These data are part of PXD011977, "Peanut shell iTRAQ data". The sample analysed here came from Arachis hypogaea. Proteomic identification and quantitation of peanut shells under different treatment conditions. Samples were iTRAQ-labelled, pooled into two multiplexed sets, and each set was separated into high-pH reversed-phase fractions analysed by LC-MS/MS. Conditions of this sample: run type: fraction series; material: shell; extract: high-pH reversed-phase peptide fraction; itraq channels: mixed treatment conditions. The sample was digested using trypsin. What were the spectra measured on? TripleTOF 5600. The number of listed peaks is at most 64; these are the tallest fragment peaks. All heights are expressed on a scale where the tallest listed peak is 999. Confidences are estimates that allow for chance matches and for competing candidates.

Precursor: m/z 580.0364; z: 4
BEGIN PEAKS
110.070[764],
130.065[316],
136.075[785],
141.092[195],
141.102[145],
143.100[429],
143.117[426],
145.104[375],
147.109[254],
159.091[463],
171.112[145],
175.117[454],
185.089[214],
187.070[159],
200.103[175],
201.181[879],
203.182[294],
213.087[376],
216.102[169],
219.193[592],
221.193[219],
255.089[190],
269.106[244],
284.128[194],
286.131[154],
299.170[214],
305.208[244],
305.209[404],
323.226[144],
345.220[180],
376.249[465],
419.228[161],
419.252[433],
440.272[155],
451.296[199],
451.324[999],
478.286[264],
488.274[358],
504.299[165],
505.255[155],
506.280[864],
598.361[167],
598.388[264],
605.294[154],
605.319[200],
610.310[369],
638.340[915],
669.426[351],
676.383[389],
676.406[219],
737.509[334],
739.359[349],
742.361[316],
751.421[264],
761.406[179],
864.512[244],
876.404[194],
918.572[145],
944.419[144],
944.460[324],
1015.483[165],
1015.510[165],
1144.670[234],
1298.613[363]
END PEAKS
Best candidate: [+304.2054]-NSIGIDDPDAAAMHMEIGR
Conf.: 99%
Mods: an iTRAQ 8-plex tag on the N-terminus
Error: +0.9 ppm
Explained intensity: 27%
Bonds covered: 10 of 18
Neutral mass: 2316.116 Da
Order not shown by the fragments: I3-G4, I5-D7, P8-A10, A12-M13, M15-E16, I17-G18
Fragment ions:
mz,ion
110.07,imm. H
175.12,y1
305.21,cleaved tag
345.22,y3
419.25,b1
478.29,a2
488.27,b2-H2O
506.28,b2
605.32,y5
676.38,b4
742.36,y6
944.46,y8
1015.48,y9
1298.61,y12